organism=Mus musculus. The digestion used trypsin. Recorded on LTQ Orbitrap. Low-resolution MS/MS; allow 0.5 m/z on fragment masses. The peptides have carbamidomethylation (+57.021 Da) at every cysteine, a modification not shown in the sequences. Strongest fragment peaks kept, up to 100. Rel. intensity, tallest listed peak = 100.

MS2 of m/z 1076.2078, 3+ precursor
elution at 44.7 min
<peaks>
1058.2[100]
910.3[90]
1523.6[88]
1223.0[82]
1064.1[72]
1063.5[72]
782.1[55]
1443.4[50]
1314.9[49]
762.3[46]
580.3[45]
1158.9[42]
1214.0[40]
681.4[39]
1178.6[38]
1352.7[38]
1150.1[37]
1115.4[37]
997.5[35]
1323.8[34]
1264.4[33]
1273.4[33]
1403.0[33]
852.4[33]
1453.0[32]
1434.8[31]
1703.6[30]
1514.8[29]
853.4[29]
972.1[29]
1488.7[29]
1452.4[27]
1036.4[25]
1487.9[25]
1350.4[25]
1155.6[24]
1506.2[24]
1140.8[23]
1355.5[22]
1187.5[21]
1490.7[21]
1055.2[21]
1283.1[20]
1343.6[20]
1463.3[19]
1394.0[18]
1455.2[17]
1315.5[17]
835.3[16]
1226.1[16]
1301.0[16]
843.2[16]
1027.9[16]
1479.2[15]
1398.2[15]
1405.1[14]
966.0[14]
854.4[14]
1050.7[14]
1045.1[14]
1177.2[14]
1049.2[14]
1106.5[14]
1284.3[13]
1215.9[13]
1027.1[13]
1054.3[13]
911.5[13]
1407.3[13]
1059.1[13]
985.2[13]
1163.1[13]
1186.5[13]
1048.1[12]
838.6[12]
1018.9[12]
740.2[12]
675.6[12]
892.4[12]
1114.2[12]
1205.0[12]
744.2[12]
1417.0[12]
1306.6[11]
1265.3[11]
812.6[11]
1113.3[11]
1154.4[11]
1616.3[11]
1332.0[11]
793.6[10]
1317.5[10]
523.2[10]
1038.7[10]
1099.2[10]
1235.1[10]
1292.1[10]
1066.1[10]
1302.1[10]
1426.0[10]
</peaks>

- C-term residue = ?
  R, that is, arginine.

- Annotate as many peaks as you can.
  523.2 is y5, 580.3 is y6, 681.4 is y7, 782.1 is y8, 910.3 is y10, 997.5 is y11, 1155.6 is y13, 1355.5 is y15, 762.3 is y17++, 1301.0 is y26++, 1407.3 is y28++, 740.2 is b7, 1703.6 is b15, 852.4 is b15++, 972.1 is b18++, 1036.4 is b19++, 1115.4 is b21++, 1158.9 is b22++, 1223.0 is b24++, 1273.4 is b25++, 1323.8 is b26++, 1352.7 is b27++, 1403.0 is b28++, 1453.0 is b29++, 1150.1 is b22-H2O++, 1214.0 is b24-H2O++, 1187.5 is b23++ or y24++, 1523.6 is y17 or b31++

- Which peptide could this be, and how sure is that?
  TAQIIVNNEHPQQETPAAEASSGATTGTVAAR[+6.0201] (confidence 0.99)

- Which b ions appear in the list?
  b7, b15, b18, b19, b21, b22, b24, b25, b26, b27, b28 and b29.

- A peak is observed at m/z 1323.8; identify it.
  The identity of the m/z 1323.8 peak is b26++: the first 26 residues (TAQIIVNNEHPQQETPAAEASSGATT), charge 2+.

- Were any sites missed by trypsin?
  No.